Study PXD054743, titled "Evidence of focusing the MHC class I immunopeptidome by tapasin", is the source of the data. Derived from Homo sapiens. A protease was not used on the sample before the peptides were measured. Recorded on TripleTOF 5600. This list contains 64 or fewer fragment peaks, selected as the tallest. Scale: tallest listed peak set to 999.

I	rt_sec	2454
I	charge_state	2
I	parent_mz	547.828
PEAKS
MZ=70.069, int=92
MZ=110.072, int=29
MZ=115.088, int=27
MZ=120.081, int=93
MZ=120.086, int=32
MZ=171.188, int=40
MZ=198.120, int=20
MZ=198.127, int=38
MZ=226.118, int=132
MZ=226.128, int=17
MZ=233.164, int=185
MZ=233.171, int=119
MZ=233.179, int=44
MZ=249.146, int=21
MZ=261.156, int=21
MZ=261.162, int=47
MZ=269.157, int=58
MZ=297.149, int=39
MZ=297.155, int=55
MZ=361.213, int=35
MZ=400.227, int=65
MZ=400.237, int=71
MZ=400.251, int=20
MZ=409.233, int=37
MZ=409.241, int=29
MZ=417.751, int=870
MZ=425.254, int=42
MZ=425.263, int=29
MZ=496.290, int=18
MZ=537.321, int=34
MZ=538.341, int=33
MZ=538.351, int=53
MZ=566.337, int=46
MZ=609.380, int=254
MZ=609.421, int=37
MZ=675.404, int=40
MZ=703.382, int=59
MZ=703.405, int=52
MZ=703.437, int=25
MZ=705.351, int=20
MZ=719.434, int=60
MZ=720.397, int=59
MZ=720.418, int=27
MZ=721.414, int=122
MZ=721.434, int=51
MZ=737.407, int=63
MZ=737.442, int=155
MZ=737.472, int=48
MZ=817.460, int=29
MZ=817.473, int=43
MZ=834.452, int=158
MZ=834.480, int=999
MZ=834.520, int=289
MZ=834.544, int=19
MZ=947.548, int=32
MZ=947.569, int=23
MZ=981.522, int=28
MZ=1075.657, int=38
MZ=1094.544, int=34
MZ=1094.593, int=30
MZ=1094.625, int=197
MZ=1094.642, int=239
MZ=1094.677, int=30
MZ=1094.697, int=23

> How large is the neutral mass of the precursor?
(m/z − 1.00728) × 2 = 1093.641 Da.

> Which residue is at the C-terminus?
Leucine or isoleucine (L/I).

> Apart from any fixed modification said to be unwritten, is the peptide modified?
No, none to report.

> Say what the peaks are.
immonium H	110.07
immonium F	120.08
internal-PQ	226.12
a2	233.16
b2	261.16
y2	269.16
internal-PQA	297.16
y7-NH3 2+	409.24
y7 2+	417.75
y3	425.26
y4	538.34
internal-PQAIR	566.34
y5	609.38
y6-NH3	720.42
y6	737.44
y7-NH3	817.47
y7	834.48
y8	947.57
precursor	1094.64

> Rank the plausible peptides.
FLPQAIRHL - 0.99